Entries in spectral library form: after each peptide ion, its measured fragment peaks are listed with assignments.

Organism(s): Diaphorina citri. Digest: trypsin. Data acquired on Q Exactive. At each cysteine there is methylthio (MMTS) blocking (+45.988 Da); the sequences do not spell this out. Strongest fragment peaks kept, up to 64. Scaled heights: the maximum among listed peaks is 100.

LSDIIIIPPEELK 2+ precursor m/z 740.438
120.081 11
129.102 4 y1-H2O
136.076 4
180.245 3
185.165 4
199.180 8 int(II-CO)
201.123 13 b2
203.067 3 int(SD)
213.159 7
227.175 10 int(II)
229.119 3 int(DI)
280.225 3
298.139 14 b3-H2O
306.249 3
316.150 39 b3
322.912 3
340.258 5 int(III)
342.201 4 int(DII)
350.231 3
375.241 3
401.239 16 a4
419.542 3
429.234 34 b4
453.196 9 int(PPEE)
455.288 6 int(DIII)
469.225 3 int(PEEL)
514.325 11 a5
524.305 5 b5-H2O
538.283 4
542.319 18 b5
566.279 11 int(PPEEL)
584.291 5
615.332 9 y5
655.401 9 b6
694.378 7 y6-H2O
712.387 100 y6
825.472 28 y7
891.413 5
892.414 7
938.553 19 y8
1005.492 4
1051.641 16 y9
1091.399 3
How sure: confident, 99%

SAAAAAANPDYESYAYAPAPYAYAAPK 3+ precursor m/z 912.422
207.113 11 int(YA-CO)
213.087 5 int(PD)
223.108 16 int(SY-CO)
226.118 6
230.113 20 b3
233.128 8 int(PY-CO)
235.108 11 int(YA)
240.134 6 int(APA)
244.165 14 y2
251.102 17 int(SY)
261.123 9 int(PY)
283.141 11 b4-H2O
285.156 6 int(AAAA)
301.151 12 b4
315.201 6 y3
327.166 8
331.196 8
332.159 13 int(YAP)
354.176 15 b5-H2O
356.190 5
372.187 18 b5
376.153 5 int(PDY)
398.207 5
425.213 17 b6-H2O
429.213 7 int(PAPY)
440.730 20 y8 2+
443.225 18 b6
478.266 6
494.294 5
495.223 8 int(PYAY)
496.248 5 b7-H2O
500.250 11 int(PAPYA)
505.190 18 int(PDYE)
514.262 13 b7
524.780 6 y10 2+
525.273 6
549.304 6 y5
566.261 7 int(PYAYA)
574.216 9
575.824 10
611.277 11 b8-NH3
620.341 8 y6
628.305 17 b8
637.296 12 int(PYAYAA)
657.356 24
663.310 7 int(PAPYAY)
683.293 7
727.312 5
734.352 11
805.387 24
826.319 6
880.456 33 y8
951.492 6 y9
1003.465 6
1048.544 100 y10
1119.582 22 y11
1132.482 5 b12
1150.645 48
1187.081 6
1201.512 12 b13-H2O
1219.527 10 b13
1220.508 6
1261.671 6
1282.629 14
How sure: probable, 90%